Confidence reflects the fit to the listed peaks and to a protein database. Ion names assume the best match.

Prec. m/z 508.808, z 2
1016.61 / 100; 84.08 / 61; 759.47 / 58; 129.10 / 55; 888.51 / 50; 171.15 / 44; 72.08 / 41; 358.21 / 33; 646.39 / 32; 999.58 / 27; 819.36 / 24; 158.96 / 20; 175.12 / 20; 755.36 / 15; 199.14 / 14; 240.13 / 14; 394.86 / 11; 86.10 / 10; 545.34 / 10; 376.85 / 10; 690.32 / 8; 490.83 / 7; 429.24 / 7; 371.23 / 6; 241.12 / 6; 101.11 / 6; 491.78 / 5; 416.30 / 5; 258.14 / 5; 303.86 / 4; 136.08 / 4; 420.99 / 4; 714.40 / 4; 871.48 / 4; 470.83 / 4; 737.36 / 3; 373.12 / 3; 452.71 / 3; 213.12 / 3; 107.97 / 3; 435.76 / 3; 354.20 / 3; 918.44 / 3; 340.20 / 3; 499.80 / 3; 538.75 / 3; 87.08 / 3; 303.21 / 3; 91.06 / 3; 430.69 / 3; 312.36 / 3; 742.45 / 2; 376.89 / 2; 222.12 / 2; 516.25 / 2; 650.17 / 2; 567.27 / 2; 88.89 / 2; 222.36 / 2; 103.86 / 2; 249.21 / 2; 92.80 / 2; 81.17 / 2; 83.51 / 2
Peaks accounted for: [(84.08, "immonium K-NH3"), (86.10, "immonium L/I"), (101.11, "a1"), (175.12, "y1"), (240.13, "b2-H2O"), (241.12, "b2-NH3"), (258.14, "b2"), (303.21, "y2"), (354.20, "b3-NH3"), (371.23, "b3"), (416.30, "y3"), (435.76, "y7-H2O++"), (499.80, "parent-H2O++"), (545.34, "y4"), (646.39, "y5"), (714.40, "b6"), (742.45, "y6-NH3"), (759.47, "y6"), (871.48, "y7-NH3"), (888.51, "y7"), (1016.61, "parent")]
Ranking:
1. KEITEIKR, 0.99
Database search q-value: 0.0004 | Source protein: Uncharacterized protein (NVIE_015230, A0A060HJS5) | Location: 6-13 | Measured neutral mass: 1015.601 Da | Stretches of unproven order: none

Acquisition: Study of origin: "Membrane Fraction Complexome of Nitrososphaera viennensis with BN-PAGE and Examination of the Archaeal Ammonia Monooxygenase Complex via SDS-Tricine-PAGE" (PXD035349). The sample was taken from Nitrososphaera viennensis EN76. Sample details: strain: EN76; material: membrane fraction; medium: freshwater medium with ammonium chloride and pyruvate; setting: continuous bioreactor culture; extract: n-dodecyl-beta-D-maltoside solubilised membrane proteins, gel bands. Peptides were generated by digestion with trypsin. Instrument for these spectra: Q Exactive HF. Peaks come from MaxQuant's processed lists, in which most multiply charged fragments are given as 1+.